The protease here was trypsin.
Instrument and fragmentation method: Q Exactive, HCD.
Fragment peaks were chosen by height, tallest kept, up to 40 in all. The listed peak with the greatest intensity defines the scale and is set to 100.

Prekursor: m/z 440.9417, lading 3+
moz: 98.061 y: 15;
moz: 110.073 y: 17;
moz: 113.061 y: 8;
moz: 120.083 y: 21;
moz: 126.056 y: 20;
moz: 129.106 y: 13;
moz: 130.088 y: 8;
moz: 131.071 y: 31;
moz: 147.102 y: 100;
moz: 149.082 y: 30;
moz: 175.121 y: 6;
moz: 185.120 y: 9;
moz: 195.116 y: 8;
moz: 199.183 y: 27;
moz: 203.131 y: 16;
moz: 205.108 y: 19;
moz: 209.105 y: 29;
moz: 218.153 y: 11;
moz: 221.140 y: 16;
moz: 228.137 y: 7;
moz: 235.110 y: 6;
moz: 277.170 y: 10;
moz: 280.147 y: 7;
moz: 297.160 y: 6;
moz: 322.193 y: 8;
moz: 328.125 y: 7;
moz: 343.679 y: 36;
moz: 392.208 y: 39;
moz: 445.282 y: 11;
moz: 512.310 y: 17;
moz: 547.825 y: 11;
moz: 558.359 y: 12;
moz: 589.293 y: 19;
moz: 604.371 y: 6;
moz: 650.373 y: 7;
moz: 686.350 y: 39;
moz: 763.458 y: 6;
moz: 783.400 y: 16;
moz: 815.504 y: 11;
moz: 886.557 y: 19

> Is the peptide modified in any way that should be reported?
No, none.

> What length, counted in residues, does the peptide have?
Residues: 13.

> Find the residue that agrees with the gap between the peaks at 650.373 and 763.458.
The spacing of 113.085 matches leucine or isoleucine (L/I), whose residue mass is 113.084.

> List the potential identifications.
LIAHAGSLLNLAK
How sure: high
Alternative assignments: n/a

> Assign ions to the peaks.
218.15 y2 +AK
445.28 y4 +NL
558.36 y5 +L
815.50 y8 +GSL
886.56 y9 +A
512.31 y10(2+) +H
547.83 y11(2+) +A
604.37 y12(2+) +I
650.37 b7
763.46 b8 +L
129.11 y1-18
130.09 y1-17
199.18 a2
280.15 internal AHA
322.19 internal IAH
110.07 Imm-H

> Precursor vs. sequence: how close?
The error is +8.1 ppm, given a calculated m/z of 440.9381.

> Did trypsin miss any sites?
Missed sites: 0.